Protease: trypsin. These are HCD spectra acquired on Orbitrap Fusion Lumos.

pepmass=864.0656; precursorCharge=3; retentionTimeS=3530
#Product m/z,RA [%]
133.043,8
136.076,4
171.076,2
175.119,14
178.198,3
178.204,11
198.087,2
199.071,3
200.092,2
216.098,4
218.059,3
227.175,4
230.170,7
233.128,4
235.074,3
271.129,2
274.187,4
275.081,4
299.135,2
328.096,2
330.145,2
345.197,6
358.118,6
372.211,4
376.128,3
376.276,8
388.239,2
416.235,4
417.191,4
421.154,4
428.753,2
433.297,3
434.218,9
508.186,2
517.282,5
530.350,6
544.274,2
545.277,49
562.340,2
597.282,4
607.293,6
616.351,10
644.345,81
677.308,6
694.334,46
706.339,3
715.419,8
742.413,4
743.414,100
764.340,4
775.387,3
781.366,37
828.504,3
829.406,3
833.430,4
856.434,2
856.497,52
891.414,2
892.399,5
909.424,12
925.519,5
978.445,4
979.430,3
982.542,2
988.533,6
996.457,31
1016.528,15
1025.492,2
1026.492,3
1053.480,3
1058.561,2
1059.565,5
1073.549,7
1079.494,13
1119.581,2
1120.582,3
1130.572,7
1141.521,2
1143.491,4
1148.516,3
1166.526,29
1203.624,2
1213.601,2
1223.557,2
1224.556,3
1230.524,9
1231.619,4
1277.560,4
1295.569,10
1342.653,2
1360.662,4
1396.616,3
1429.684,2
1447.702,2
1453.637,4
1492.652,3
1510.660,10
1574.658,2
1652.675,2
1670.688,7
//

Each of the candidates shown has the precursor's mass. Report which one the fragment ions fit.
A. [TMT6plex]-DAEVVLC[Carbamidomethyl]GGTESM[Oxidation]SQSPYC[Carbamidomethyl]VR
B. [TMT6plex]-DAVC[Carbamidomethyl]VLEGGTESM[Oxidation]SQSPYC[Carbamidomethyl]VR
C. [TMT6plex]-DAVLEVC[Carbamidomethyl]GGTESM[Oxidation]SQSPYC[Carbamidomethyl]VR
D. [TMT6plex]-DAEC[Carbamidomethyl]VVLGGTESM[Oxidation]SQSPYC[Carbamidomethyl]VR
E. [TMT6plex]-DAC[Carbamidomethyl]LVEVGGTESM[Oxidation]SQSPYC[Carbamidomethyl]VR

A fits best. Count of matched b and y ions: 23 for A, 19 for B, 20 for C, 20 for D and 19 for E.

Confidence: 99%
Assigned peaks:
y1	175.119
y2	274.187
y3	434.218
y4	597.282
y5	694.334
y6	781.366
y7	909.424
y8	996.457
y9	1143.491
y10	1230.524
y14	1574.658
b1	345.197
b2	416.235
b3	545.277
b4	644.345
b5	743.414
b6	856.497
b7	1016.528
b8	1073.549
b9	1130.572
b10	1231.619
b11	1360.662
b12	1447.702
y3-NH3	417.191
y5-NH3	677.308
y6-NH3	764.340
y7-H2O	891.414
y7-NH3	892.399
y8-H2O	978.445
y8-NH3	979.430
y9-CH4SO	1079.494
y10-CH4SO	1166.526
y11-CH4SO	1295.569
y12-CH4SO	1396.616
y13-CH4SO	1453.637
y14-CH4SO	1510.660
y15-CH4SO	1670.688
b10-H2O	1213.601
b11-H2O	1342.653
b12-H2O	1429.684
a2	388.239
a3	517.282
a4	616.351
a5	715.419
a6	828.504
a7	988.533
a10	1203.624
int. SQ-H2O	198.087
int. SQ	216.098
int. C[Carbamidomethyl]G	218.059
int. SM[Oxidation]	235.074
int. C[Carbamidomethyl]GG	275.081
int. C[Carbamidomethyl]GGT	376.128
int. PYC[Carbamidomethyl]	421.154
int. SPYC[Carbamidomethyl]	508.186
imm. C(cam)	133.043
imm. Y	136.076
cleaved tag	230.170